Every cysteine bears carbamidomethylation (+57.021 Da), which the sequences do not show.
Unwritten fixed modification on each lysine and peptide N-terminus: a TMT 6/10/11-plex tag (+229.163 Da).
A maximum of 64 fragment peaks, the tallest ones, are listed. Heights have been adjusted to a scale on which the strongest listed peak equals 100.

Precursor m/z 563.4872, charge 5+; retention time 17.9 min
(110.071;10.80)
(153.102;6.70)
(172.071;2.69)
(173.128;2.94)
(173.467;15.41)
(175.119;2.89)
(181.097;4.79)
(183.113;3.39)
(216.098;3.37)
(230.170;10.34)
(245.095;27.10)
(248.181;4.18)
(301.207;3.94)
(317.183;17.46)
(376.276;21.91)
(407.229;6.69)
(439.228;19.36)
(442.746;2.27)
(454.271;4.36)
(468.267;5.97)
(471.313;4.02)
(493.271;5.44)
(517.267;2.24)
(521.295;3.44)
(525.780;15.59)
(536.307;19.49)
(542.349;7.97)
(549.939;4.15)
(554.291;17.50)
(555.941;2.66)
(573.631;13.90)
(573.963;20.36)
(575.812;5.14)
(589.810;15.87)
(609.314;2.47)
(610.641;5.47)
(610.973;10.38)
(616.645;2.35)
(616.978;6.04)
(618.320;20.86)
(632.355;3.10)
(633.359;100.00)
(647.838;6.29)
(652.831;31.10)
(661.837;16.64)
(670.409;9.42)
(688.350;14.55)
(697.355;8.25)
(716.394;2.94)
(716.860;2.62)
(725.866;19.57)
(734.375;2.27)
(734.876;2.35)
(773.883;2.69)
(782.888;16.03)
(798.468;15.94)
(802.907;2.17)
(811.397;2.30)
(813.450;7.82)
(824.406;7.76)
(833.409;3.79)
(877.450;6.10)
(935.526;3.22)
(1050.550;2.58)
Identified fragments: 376.276 = y1 | 536.307 = y2 | 633.359 = y3 | 317.183 = y3++ | 877.450 = y5 | 439.228 = y5++ | 301.207 = b1 | 471.313 = b3 | 542.349 = b4 | 670.409 = b5 | 798.468 = b6 | 935.526 = b7 | 468.267 = b7++ | 1050.550 = b8 | 525.780 = b8++ | 554.291 = b9++ | 589.810 = b10++ | 618.320 = b11++ | 661.837 = b12++ | 697.355 = b13++ | 725.866 = b14++ | 782.888 = b15++ | 833.409 = b16++ | 716.394 = y4-CH4SO | 813.450 = y5-CH4SO | 407.229 = y5-CH4SO++ | 517.267 = b8-NH3++ | 609.314 = b11-H2O++ | 652.831 = b12-H2O++ | 688.350 = b13-H2O++ | 716.860 = b14-H2O++ | 773.883 = b15-H2O++ | 824.406 = b16-H2O++ | 172.071 = int(GN) | 216.098 = int(NT) | 245.095 = int(PM[Oxidation]) | 110.071 = imm. H | 230.170 = tag ion
Assignment: ALGAQQHDGAGSAGNTVTAPM[Oxidation]PCK
Reliability: 99%
Modifications: oxidation on M21 | Monoisotopic mass: 2812.4002 Da | Precursor mass error: -0.2 ppm | Bonds covered: 19 of 23 | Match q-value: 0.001 | Residues the ladder does not order: L2-G3, V17-A19, P20-M21

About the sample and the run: Sample source (organism): Thermochaetoides thermophila. Sample conditions: strain: CGMCC 3.17990; material: mycelium; medium: CCM medium; time: 3 days growth; temperature: 30, 50 and 55 °C mixed in one TMT set; fraction: 4. Cleaved with trypsin. These are HCD spectra acquired on Q Exactive Plus.